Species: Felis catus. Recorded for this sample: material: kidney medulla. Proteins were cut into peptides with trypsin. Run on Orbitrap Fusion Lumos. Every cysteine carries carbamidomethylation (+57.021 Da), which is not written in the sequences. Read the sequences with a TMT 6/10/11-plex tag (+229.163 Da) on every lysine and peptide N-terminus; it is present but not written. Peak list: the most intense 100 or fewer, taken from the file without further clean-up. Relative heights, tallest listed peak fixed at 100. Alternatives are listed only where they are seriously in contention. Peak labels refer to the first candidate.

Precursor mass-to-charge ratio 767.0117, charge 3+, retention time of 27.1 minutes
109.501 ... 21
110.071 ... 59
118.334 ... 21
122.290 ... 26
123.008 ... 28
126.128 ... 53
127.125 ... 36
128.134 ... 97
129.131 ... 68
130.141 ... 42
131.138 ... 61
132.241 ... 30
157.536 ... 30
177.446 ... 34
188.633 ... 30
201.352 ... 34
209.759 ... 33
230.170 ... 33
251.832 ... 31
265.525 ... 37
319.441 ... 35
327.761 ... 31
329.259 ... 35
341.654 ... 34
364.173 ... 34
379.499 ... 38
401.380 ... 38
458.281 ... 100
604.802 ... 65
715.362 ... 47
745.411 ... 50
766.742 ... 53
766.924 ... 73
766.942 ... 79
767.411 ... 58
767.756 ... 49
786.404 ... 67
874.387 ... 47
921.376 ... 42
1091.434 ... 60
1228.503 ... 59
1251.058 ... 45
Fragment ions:
458.281 b2+
128.134 tag reporter
129.131 tag reporter
786.404 b5+
604.802 b9++
131.138 tag reporter
1091.434 y9+
110.071 H immonium
1228.503 y10+
126.128 tag reporter
715.362 b4+
874.387 y7+
130.141 tag reporter
921.376 y16++
127.125 tag reporter
364.173 y6-H2O++
230.170 intact tag
Proposed peptides:
  LDPCALGDHGCEHSCVSR (90%)
Molecular formula: C89[13C]4H148N29[15N]O32S3; Error: -0.4 ppm; Share of listed intensity explained: 50%; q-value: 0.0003; Order not fixed by the main ion series: L1-D2, P3-C4, L6-D8, G10-C11, E12-R18